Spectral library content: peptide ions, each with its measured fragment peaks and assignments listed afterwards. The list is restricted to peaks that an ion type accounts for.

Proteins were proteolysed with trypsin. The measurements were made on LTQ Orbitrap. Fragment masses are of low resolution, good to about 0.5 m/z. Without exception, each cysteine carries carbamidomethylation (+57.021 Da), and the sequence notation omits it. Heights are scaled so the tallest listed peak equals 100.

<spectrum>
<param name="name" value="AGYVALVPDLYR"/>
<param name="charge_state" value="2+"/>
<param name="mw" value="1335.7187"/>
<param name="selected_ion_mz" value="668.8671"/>
<mz>292.07 338.19 363.03 391.11 392.10 451.24 452.25 461.97 463.12 557.31 566.26 575.19 576.16 645.31 646.25 656.33 663.30 762.28 763.33 875.36 876.36 946.48 947.47</mz>
<rel_int>3 4 6 9 3 76 20 29 7 3 3 100 21 5 16 9 68 76 26 34 14 21 10</rel_int>
<label>"b_3" "y_2" "a_4" "b_4" "b_4 iso1" "y_3" "y_3 iso1" "b_5" "b_5 iso1" "b_6-H2O" "y_4" "b_6" "b_6 iso1" "y_5-H2O" "y_5-NH3 or a_7" "b_7-H2O" "y_5" "y_6" "y_6 iso1" "y_7" "y_7 iso1" "y_8" "y_8 iso1"</label>
</spectrum>
ID confidence: 0.99